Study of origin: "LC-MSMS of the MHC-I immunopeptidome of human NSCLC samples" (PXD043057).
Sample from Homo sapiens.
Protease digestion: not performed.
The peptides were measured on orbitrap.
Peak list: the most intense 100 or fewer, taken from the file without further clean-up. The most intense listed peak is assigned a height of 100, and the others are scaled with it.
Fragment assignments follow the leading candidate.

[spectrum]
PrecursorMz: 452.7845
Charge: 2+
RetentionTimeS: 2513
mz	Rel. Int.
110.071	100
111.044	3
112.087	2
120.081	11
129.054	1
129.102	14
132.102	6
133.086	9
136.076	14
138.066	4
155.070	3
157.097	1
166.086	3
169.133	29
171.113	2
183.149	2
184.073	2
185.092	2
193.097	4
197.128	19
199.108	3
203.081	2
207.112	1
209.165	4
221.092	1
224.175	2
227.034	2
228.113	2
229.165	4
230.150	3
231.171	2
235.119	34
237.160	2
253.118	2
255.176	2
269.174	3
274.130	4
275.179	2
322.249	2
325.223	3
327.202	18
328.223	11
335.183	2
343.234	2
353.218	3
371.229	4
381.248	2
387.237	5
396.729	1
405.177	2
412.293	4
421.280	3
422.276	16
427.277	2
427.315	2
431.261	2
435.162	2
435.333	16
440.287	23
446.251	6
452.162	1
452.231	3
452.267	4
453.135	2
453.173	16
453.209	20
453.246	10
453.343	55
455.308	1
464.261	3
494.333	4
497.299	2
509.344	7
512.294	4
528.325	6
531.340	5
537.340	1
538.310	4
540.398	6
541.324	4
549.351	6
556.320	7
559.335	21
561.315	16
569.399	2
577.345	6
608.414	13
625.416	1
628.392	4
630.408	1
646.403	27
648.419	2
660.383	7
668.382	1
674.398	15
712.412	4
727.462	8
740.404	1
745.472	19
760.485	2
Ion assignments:
- y1, 132.102
- y2, 231.171
- y3, 328.223
- y5, 569.399
- b2, 235.119
- b4, 464.261
- b5, 577.345
- b6, 674.398
- b7^2, 387.237
- b4-H2O, 446.251
- b5-H2O, 559.335
- a5, 549.351
- a6, 646.403
- TKI-H2O internal, 325.223
- PTK internal, 327.202
- TKI internal, 343.234
- PTKI internal, 440.287
- PTKIP internal, 537.340
- H immonium, 110.071
Putative peptide: HPTKIPVI - 0.95
Chemical formula: C43H73N11O10
Error: +0.3 ppm
Cleavages seen: 6 of 7
Measured neutral mass: 903.554 Da
Residues whose order the peaks leave open: H1-P2